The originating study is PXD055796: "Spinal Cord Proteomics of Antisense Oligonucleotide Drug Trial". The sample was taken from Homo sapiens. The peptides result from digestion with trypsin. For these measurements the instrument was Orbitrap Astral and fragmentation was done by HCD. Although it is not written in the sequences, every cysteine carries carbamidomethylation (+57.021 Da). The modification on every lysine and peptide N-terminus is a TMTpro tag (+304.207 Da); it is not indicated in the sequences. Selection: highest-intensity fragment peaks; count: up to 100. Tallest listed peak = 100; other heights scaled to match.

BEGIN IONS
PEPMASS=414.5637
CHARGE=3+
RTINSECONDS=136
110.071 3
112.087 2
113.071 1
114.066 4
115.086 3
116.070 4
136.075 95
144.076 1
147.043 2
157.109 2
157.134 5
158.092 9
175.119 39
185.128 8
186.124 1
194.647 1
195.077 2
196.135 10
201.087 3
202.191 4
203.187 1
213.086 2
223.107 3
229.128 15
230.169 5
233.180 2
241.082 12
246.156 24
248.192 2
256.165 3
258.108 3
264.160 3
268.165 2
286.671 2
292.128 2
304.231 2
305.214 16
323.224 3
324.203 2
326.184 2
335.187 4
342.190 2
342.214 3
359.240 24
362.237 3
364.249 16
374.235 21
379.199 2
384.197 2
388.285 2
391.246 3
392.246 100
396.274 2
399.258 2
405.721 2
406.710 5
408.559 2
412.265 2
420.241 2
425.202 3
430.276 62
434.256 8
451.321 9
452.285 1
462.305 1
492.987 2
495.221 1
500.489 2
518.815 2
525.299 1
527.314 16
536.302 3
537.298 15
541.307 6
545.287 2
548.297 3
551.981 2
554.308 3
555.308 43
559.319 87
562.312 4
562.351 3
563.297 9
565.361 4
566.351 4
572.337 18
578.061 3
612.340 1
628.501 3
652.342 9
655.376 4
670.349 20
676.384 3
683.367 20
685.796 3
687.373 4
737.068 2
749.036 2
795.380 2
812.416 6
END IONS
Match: TYNEALAR
Assignment confidence: 99%
PTMs: only the fixed ones
Intensity explained: 49%
Order not fixed by the main ion series: T1-N3
What each peak is:
- imm. Y, 136.075
- y5, 559.319
- y4, 430.276
- y1, 175.119
- y3, 359.240
- y2, 246.156
- b3, 683.367
- cleaved tag, 305.214
- y2-NH3, 229.128
- y1-NH3, 158.092
- int. AL, 185.128
- y5-H2O, 541.307
- b4, 812.416
- int. AL-CO, 157.134
- a3, 655.376
- int. EA, 201.087
- int. ALA, 256.165
- y3-NH3, 342.214
- b4-NH3, 795.380
- prec-H2O^3, 408.559
- imm. R-NH3, 112.087
- y1-H2O, 157.109
- y4-H2O, 412.265